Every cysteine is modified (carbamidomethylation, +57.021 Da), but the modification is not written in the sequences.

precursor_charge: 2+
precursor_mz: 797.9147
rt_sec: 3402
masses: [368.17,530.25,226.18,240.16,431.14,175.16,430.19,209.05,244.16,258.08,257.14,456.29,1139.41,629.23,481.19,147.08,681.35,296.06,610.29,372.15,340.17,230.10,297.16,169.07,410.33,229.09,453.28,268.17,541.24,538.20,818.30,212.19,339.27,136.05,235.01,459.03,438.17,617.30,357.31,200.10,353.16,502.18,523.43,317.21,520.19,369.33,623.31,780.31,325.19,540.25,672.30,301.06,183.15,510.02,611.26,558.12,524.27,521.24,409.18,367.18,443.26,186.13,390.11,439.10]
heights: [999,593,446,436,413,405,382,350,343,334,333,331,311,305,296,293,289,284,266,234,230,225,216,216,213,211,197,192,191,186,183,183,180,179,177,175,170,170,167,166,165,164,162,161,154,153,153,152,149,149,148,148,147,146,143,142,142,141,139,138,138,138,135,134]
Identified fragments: 258.08 = y2-NH3, 257.14 = y2-H2O, 456.29 = b4, 1139.41 = y10, 147.08 = y1, 681.35 = y6, 610.29 = y5, 340.17 = b3-NH3, 229.09 = b2, 818.30 = y7, 339.27 = b3-H2O, 438.17 = b4-H2O, 357.31 = b3
Candidate peptides:
  LDKVSSFHASFTQK (high, 99%)
Calculated mass: 1593.8151 Da; Precursor mass error: -0.2 ppm; Explained intensity: 22%; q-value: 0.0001; Protein's organism: Escherichia coli; Order not shown by the fragments: L1-D2, S5-F7, S10-Q13

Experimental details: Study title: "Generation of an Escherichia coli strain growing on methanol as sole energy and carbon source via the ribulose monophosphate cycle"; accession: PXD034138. Organism(s): Escherichia coli. The peptides come from proteins digested with trypsin. What were the spectra measured on? Orbitrap Fusion Lumos. MS2 resolution: low (0.5 m/z tolerance).